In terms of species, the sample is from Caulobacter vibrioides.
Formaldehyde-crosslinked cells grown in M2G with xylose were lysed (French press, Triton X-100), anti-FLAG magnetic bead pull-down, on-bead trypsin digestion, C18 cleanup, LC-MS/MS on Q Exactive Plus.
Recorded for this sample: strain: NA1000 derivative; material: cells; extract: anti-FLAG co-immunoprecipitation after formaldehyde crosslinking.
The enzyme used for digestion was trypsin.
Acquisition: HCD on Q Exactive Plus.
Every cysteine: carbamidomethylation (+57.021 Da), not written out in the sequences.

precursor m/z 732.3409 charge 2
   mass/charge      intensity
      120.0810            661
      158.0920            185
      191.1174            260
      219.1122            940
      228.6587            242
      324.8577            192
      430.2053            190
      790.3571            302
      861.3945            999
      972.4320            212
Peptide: FAANAQAGEDEAAAK (possible)
Precursor neutral mass: 1462.667 Da
Matched peaks:
m/z 120.0810: F immonium
m/z 191.1174: a2
m/z 219.1122: b2
m/z 790.3571: y8
m/z 861.3945: y9
m/z 972.4320: y10-NH3